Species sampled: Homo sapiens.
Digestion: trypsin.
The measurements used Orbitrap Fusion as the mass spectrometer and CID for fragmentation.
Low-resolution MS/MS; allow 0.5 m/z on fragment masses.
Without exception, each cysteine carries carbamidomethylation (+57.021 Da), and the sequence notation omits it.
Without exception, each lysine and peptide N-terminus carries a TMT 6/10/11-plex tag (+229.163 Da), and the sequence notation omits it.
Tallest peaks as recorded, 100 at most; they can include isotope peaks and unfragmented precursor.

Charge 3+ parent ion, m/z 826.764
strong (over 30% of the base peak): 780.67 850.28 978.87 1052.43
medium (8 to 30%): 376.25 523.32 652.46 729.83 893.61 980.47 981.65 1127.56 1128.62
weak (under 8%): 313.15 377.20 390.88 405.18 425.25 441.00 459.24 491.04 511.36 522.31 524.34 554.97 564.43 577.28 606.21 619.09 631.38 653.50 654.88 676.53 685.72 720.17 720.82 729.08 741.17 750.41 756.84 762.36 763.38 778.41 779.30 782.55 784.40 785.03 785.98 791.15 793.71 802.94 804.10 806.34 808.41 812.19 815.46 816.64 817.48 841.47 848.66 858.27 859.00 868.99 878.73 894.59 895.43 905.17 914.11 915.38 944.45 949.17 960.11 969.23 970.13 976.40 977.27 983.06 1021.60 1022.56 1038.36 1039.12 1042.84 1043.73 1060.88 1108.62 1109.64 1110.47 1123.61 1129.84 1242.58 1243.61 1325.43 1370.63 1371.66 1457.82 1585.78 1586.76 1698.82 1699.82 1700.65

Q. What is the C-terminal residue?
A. Lysine [K].

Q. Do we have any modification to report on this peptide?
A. No, none to report.

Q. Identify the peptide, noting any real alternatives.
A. TSNVFAMFDQSQIQEFK, probability 99%

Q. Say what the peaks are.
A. {"376.25": "y1 +K", "523.32": "y2 +F", "652.46": "y3 +E", "780.67": "y4 +Q", "390.88": "y4++", "893.61": "y5 +I", "1021.60": "y6 +Q", "1108.62": "y7 +S", "676.53": "y9++ +DQ", "815.46": "y11++ +MF", "631.38": "b4", "778.41": "b5 +F", "980.47": "b7 +AM", "1127.56": "b8 +F", "564.43": "b8++", "1242.58": "b9 +D", "1370.63": "b10 +Q", "1457.82": "b11 +S", "729.83": "b11++", "1585.78": "b12 +Q", "1698.82": "b13 +I", "850.28": "b13++", "914.11": "b14++ +Q", "978.87": "b15++ +E", "1052.43": "b16++ +F", "762.36": "y4-H2O", "763.38": "y4-NH3", "377.20": "y1 M+1", "524.34": "y2 M+1", "653.50": "y3 M+1", "779.30": "b5 M+1", "894.59": "y5 M+1", "981.65": "b7 M+1", "1022.56": "y6 M+1", "1128.62": "b8 M+1", "1243.61": "b9 M+1", "1371.66": "b10 M+1", "1586.76": "b12 M+1", "1699.82": "b13 M+1"}

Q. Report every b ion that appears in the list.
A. b4, b5, b7, b8, b9, b10, b11, b12, b13, b14, b15 and b16.

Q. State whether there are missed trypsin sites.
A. There are none.